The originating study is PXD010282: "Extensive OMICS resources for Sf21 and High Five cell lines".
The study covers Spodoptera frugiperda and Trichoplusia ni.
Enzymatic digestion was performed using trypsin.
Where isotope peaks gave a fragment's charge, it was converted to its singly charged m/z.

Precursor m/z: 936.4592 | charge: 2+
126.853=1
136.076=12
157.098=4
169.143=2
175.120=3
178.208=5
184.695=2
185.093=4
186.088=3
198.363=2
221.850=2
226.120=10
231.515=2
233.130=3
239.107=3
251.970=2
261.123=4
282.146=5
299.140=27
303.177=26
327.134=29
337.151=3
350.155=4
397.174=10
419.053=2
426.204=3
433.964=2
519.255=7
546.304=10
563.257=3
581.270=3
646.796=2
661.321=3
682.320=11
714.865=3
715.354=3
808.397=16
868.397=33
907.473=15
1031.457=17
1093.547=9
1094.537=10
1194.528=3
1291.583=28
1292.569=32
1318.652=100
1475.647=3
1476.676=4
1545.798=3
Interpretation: YYVQPQWVFDSVNAR - 99%
Error: +1.9 ppm
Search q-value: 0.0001
Measured neutral mass: 1870.904 Da
Order taken from the database: P5-Q6, S11-A14
Annotation: 1318.652 y11; 327.134 b2; 299.140 a2; 808.397 y7; 907.473 y8; 136.076 immonium Y; 226.120 int. QP; 546.304 y5; 1093.547 y9; 714.865 y12-H2O++; 426.204 b3; 175.120 y1; 715.354 y12-NH3++; 661.321 y6; 186.088 int. NA; 1545.798 y13